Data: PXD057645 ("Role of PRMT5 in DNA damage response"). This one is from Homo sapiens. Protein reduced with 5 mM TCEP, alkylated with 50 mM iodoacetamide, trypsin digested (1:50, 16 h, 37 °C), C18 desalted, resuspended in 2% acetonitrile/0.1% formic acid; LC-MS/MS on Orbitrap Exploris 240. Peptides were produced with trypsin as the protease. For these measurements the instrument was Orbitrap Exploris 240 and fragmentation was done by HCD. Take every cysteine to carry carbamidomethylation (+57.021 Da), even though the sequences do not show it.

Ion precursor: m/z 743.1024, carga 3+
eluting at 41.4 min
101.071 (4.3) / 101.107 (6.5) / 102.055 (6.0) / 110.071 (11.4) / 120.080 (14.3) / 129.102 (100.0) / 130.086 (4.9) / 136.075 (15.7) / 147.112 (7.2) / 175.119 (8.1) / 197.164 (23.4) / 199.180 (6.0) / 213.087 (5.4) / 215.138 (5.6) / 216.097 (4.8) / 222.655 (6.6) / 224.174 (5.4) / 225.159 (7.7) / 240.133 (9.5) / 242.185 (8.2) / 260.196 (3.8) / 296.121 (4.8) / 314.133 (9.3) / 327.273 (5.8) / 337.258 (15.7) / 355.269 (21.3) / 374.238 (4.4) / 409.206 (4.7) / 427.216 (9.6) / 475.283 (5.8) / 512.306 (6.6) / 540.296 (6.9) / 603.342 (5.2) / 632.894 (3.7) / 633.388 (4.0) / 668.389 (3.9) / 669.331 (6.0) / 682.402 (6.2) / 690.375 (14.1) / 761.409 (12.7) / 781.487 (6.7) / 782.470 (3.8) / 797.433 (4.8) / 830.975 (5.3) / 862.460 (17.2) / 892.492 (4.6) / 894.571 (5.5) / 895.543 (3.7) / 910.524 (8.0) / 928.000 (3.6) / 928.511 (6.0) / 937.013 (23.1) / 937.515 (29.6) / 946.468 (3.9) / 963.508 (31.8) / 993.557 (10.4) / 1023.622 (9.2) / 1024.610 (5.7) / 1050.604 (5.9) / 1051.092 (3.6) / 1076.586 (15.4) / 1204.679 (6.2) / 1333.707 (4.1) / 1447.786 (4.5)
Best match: KLLPDTILEKLTTASQTNIK (firm)
Molecular formula: C99H175N25O32 | Share of listed intensity explained: 73% | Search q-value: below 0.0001 | Taxon: Homo sapiens | Measured neutral mass: 2226.285 Da | Order not shown by the fragments: K1-L2, P4-D5
Identified fragments:
147.112	y1
260.196	y2
374.238	y3
475.283	y4
603.342	y5
690.375	y6
761.409	y7
862.460	y8
963.508	y9
1076.586	y10
1204.679	y11
1333.707	y12
830.975	y15 2+
937.013	y17 2+
993.557	y18 2+
242.185	b2
355.269	b3
668.389	b6
781.487	b7
894.571	b8
512.306	b9 2+
632.894	b11 2+
129.102	y1-H2O
130.086	y1-NH3
946.468	y9-NH3
928.000	y17-H2O 2+
928.511	y17-NH3 2+
224.174	b2-H2O
225.159	b2-NH3
337.258	b3-H2O
101.107	a1
327.273	a3
213.087	PD internal
215.138	TI internal
216.097	SQ internal
296.121	PDT-H2O internal
314.133	PDT internal
427.216	LPDT internal
540.296	PDTIL internal
101.071	imm(Q)
102.055	imm(E)
937.515	y17 2+ isotope